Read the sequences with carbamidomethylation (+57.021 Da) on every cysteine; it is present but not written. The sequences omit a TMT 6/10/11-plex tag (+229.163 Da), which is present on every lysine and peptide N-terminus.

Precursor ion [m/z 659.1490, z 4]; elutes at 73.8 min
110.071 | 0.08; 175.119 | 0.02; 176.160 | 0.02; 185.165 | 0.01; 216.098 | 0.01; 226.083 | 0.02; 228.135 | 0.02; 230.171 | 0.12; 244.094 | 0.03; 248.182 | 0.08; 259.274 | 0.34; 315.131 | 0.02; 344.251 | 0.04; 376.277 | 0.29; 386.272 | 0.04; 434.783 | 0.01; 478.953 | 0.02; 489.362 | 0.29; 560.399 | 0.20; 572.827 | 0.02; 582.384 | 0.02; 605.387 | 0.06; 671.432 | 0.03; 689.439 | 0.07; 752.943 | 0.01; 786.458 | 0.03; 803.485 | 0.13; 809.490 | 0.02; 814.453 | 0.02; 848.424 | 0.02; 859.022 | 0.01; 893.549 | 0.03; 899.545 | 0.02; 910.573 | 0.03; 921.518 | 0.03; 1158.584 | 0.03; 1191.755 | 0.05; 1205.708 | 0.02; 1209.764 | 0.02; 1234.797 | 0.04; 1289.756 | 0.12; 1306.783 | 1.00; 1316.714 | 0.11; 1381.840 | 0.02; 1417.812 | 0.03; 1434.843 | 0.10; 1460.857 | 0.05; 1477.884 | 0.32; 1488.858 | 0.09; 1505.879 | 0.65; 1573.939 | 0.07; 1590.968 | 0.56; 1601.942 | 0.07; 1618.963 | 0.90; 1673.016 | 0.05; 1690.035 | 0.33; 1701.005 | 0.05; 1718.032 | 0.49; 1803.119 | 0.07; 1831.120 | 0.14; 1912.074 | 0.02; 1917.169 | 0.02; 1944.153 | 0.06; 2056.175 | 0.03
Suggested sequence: RPTIGRPIAN[Deamidated]AGALVLNEALK - 0.80; or RPTIGR[Deamidated]PIANAGALVLNEALK - 0.15
The doubt is over which residue is modified.
Source protein: Surfactin synthase subunit 2 (srfAB, Q04747) | Residues: 1813-1833 | Taxon: Bacillus subtilis | Neutral mass: 2632.567 Da
Peak annotations, assuming the first: y1 376.277 | y2 489.362 | y3 560.399 | y4 689.439 | y5 803.485 | b1 386.272 | b6 910.573 | b9 1191.755 | b10 1306.783 | b12 1434.843 | b12+++ 478.953 | b13 1505.879 | b14 1618.963 | b15 1718.032 | b16 1831.120 | y4-H2O 671.432 | y5-NH3 786.458 | y6-NH3 899.545 | b6-NH3 893.549 | b10-NH3 1289.756 | b12-NH3 1417.812 | b13-NH3 1488.858 | b14-NH3 1601.942 | b15-NH3 1701.005 | b18-H2O 2056.175 | a13 1477.884 | a14 1590.968 | a15 1690.035 | a16 1803.119 | NE-CO internal 216.098 | NE-H2O internal 226.083 | LN internal 228.135 | NE internal 244.094 | NEA internal 315.131 | cleaved tag 230.171

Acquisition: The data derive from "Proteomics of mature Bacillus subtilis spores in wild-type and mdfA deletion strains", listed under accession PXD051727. Organism: Bacillus subtilis PY79. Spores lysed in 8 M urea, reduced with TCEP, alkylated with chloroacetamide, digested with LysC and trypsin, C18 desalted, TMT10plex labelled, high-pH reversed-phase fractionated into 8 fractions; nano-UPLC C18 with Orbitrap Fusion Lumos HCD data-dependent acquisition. Sample conditions: strain: PY79; material: mature spores; extract: high pH reversed-phase peptide fraction; fraction: 7. Protein digestion was performed with trypsin.